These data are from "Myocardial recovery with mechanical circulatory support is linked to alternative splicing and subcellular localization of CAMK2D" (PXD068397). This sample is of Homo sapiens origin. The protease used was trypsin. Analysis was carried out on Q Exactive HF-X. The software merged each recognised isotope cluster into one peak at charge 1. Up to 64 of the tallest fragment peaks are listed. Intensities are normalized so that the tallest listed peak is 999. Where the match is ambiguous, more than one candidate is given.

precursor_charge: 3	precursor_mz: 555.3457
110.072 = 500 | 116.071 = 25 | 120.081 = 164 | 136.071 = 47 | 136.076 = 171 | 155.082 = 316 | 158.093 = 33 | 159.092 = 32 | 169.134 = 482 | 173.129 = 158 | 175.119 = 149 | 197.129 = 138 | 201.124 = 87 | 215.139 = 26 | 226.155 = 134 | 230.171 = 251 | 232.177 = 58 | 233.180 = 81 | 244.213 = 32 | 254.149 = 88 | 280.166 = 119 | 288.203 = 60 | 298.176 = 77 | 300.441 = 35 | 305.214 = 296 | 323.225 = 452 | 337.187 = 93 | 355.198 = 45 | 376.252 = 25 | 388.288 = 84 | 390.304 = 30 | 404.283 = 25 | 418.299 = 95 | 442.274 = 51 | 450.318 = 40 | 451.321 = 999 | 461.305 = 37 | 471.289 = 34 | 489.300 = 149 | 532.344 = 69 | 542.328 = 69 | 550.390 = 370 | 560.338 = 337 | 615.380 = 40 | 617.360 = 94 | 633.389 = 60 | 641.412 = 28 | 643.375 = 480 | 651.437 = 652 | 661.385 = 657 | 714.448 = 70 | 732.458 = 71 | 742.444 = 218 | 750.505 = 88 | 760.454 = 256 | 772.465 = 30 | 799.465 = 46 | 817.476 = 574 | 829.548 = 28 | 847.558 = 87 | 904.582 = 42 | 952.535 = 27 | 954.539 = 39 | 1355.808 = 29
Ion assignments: 451.321 [y1] | 550.390 [y2] | 651.437 [y3] | 750.505 [y4] | 847.558 [y5] | 904.582 [y6] | 489.300 [b2] | 560.338 [b3] | 661.385 [b4] | 760.454 [b5] | 817.476 [b6] | 829.548 [y5-H2O] | 471.289 [b2-H2O] | 542.328 [b3-H2O] | 643.375 [b4-H2O] | 742.444 [b5-H2O] | 799.465 [b6-H2O] | 461.305 [a2] | 532.344 [a3] | 633.389 [a4] | 732.458 [a5] | 155.082 [internal GP] | 169.134 [internal PV-CO] | 173.129 [internal TV-CO] | 197.129 [internal PV] | 201.124 [internal TV] | 254.149 [internal VGP] | 280.166 [internal PVT-H2O] | 298.176 [internal PVT] | 355.198 [internal TVGP] | 305.214 [whole tag]
Candidate peptides: {"(tmtpro)-PSATVGPVTVK(tmtpro)": 0.99}
Modified residues: a TMTpro tag on the N-terminus and a TMTpro tag on K11; Molecular formula: C63[13C]14H132N14[15N]4O21; Precursor mass error: -0.8 ppm; Share of listed intensity explained: 70%; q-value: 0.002; Protein match: Titin (TTN, Q8WZ42); Order not shown by the fragments: P1-S2